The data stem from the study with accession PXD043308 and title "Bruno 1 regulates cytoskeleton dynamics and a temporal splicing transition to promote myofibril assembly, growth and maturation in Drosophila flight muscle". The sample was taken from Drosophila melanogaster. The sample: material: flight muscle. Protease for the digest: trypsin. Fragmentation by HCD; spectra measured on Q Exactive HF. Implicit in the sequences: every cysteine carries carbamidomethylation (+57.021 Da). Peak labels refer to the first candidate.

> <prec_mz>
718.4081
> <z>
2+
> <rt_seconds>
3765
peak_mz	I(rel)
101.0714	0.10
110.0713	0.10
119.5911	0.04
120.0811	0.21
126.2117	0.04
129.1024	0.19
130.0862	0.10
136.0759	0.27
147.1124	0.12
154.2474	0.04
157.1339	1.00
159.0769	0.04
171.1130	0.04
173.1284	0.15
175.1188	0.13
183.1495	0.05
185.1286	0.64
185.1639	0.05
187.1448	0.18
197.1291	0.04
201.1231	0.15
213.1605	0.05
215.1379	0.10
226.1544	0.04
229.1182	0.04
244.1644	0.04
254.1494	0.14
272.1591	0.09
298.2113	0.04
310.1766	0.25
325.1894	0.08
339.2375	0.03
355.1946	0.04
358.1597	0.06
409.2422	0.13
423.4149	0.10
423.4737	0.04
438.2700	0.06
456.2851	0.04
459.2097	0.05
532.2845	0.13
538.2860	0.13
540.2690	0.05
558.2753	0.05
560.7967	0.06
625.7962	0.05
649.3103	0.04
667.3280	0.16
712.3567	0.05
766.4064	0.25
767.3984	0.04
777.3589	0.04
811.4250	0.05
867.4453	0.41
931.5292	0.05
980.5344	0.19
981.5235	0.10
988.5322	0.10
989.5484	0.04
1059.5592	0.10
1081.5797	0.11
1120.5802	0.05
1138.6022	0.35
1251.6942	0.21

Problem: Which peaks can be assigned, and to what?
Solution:
mz,ion
147.1124,y1+ +K
310.1766,y2+ +Y
409.2422,y3+ +V
538.2860,y4+ +E
667.3280,y5+ +E
766.4064,y6+ +V
867.4453,y7+ +T
980.5344,y8+ +L
1081.5797,y9+ +T
1138.6022,y10+ +G
1251.6942,y11+ +L
185.1286,b2+ +AI
298.2113,b3+ +L
456.2851,b5+ +GT
129.1024,y1-H2O+
130.0862,y1-NH3+
649.3103,y5-H2O+
532.2845,y9-H2O++
1120.5802,y10-H2O+
560.7967,y10-H2O++
438.2700,b5-H2O+
157.1339,a2+
159.0769,internal GT
171.1130,internal LG
173.1284,internal TV-CO
187.1448,internal TL-CO
197.1291,internal TL-H2O
201.1231,internal TV
215.1379,internal TL
229.1182,internal VE
254.1494,internal LGT-H2O
272.1591,internal LGT
358.1597,internal VEE
459.2097,internal TVEE
136.0759,imm Y

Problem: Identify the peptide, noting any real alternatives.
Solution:
  AILGTLTVEEVYK 0.99